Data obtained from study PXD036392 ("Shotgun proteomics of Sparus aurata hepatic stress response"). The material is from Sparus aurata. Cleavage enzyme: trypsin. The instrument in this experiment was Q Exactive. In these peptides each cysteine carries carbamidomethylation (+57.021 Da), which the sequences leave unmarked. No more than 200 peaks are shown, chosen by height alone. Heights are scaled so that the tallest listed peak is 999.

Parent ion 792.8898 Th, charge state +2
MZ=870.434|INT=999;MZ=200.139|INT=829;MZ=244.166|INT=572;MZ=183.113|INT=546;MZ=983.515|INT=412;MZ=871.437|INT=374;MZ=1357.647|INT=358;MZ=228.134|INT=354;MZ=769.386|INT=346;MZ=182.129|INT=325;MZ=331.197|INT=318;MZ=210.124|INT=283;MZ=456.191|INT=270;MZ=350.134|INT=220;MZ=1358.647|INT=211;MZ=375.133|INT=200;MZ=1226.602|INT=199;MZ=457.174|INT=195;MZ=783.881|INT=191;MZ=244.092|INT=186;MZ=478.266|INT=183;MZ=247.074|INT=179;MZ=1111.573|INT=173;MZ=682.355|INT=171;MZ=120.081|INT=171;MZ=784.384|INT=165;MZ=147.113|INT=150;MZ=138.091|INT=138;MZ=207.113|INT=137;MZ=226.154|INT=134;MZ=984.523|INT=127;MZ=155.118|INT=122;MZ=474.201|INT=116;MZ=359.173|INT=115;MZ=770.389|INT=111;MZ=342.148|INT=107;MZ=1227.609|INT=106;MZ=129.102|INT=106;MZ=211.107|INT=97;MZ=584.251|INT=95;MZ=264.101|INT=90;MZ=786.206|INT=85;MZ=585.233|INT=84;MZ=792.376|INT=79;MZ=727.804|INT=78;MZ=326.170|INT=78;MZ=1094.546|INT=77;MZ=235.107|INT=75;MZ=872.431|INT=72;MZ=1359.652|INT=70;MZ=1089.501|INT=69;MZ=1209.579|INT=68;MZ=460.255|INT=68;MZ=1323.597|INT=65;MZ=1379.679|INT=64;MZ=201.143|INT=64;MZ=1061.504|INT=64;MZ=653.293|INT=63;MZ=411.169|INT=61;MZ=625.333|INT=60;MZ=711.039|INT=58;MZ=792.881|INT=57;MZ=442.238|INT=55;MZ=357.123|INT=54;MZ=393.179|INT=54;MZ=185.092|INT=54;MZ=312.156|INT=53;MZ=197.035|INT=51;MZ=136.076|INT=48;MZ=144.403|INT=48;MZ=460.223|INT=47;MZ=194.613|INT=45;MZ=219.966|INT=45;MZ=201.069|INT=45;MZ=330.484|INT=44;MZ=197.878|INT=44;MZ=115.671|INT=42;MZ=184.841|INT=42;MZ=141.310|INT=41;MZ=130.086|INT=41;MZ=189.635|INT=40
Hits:
* QVMDQITSGFFSPK, probability 0.99
Theoretical neutral mass: 1583.7654 Da; Precursor error: -0.2 ppm; Backbone bonds with an ion: 12 of 13; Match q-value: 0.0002; Protein: Alpha-1,4 glucan phosphorylase (PYGL, A0A671WE08); Location: 739-752; Precursor neutral mass: 1583.765 Da; Order not fixed by the main ion series: Q1-V2
Fragment assignments: 120.081 is immonium F; 129.102 is y1-H2O; 130.086 is y1-NH3; 147.113 is y1; 185.092 is int SP; 200.139 is a2; 201.143 is a2 isotope; 207.113 is int FS-CO; 210.124 is b2-H2O; 211.107 is b2-NH3; 226.154 is y2-H2O; 228.134 is b2; 235.107 is int FS; 244.092 is int DQ; 244.166 is y2; 247.074 is int MD; 331.197 is y3; 342.148 is b3-NH3; 359.173 is b3; 375.133 is int MDQ; 393.179 is int TSGF; 456.191 is b4-H2O; 457.174 is b4-NH3; 460.255 is y4-H2O; 474.201 is b4; 478.266 is y4; 584.251 is b5-H2O; 585.233 is b5-NH3; 625.333 is y5; 682.355 is y6; 769.386 is y7; 770.389 is y7 isotope; 783.881 is p-H2O²⁺; 784.384 is p-H2O²⁺ isotope; 870.434 is y8; 871.437 is y8 isotope; 983.515 is y9; 984.523 is y9 isotope; 1089.501 is b10-H2O; 1094.546 is y10-NH3; 1111.573 is y10; 1209.579 is y11-NH3; 1226.602 is y11; 1227.609 is y11 isotope; 1323.597 is b12-H2O; 1357.647 is y12; 1358.647 is y12 isotope; 1359.652 is y12 2nd isotope